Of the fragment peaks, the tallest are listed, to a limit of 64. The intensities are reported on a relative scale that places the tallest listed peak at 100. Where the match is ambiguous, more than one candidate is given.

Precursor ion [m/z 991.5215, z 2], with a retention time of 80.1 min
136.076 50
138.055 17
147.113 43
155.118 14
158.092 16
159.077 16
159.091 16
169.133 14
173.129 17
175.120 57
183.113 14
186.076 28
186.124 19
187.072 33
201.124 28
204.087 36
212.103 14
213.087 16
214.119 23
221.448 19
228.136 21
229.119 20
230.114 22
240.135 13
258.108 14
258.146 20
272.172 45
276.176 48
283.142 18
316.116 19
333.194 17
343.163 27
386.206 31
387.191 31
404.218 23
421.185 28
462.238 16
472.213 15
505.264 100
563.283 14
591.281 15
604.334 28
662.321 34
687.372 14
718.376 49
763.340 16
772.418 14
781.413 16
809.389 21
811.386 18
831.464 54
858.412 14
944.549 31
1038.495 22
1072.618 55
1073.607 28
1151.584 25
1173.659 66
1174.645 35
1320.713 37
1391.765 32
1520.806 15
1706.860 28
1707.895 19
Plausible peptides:
  FKGEEAFTGAILNVTQEK (99%)
Formula: C89H140N22O29 | Monoisotopic mass: 1981.0157 Da | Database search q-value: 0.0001 | Order taken from the database: F1-K2, G9-A10, Q16-E17
Interpreted peaks:
mz,ion
147.113,y1
404.218,y3
505.264,y4
604.334,y5
718.376,y6
831.464,y7
944.549,y8
1072.618,y10
1173.659,y11
1320.713,y12
1391.765,y13
1520.806,y14
276.176,b2
333.194,b3
462.238,b4
591.281,b5
662.321,b6
809.389,b7
1038.495,b10
1151.584,b11
258.146,y2-H2O
386.206,y3-H2O
387.191,y3-NH3
687.372,y13-H2O 2+
781.413,b15-NH3 2+
563.283,a5
159.077,TG internal
173.129,VT-CO internal
183.113,VT-H2O internal
186.124,KG internal
187.072,GE internal
201.124,VT internal
212.103,TQ-H2O internal
214.119,NV internal
228.136,LN internal
230.114,TQ internal
258.108,QE internal
316.116,GEE internal

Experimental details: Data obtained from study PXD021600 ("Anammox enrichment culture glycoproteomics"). Species in the dataset: Candidatus Kuenenia stuttgartensis and Candidatus Brocadia sapporoensis. Conditions of this sample: material: enrichment culture biomass. The digest was prepared with trypsin. Which instrument and fragmentation? Q Exactive and HCD.